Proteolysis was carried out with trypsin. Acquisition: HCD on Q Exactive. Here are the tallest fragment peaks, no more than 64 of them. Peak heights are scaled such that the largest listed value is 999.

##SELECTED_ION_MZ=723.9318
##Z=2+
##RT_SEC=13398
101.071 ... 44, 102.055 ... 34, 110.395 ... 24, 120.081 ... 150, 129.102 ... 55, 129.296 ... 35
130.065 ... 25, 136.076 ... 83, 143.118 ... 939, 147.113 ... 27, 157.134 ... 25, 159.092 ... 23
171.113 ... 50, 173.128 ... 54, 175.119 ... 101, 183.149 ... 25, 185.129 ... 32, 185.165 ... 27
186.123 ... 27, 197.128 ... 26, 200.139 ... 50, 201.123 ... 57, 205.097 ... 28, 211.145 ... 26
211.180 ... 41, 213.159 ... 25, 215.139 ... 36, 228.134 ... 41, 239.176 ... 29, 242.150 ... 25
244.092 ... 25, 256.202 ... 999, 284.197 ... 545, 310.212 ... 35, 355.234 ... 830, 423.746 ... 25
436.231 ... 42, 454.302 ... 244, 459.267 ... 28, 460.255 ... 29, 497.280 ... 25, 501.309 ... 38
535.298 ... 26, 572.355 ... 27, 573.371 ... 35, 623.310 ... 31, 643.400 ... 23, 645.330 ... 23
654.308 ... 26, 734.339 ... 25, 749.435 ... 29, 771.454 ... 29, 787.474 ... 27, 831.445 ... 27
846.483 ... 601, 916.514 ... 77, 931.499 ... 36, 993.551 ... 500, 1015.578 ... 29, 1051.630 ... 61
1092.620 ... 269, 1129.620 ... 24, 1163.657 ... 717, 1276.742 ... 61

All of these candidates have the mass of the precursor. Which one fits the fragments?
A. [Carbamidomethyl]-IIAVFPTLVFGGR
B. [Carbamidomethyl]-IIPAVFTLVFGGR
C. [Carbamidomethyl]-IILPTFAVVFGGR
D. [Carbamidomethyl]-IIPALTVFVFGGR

Pick A, [Carbamidomethyl]-IIAVFPTLVFGGR.

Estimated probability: 85%
Assignments: 175.12: y1, 436.23: y4, 535.30: y5, 749.44: y7, 846.48: y8, 423.75: y8^2, 993.55: y9, 497.28: y9^2, 1092.62: y10, 1163.66: y11, 1276.74: y12, 171.11: b1, 284.20: b2, 355.23: b3, 454.30: b4, 143.12: a1, 256.20: a2, 157.13: internal IA-CO, 185.13: internal IA, 185.17: internal LV-CO, 197.13: internal TL-H2O, 205.10: internal FG, 213.16: internal LV, 215.14: internal TL, 120.08: imm. F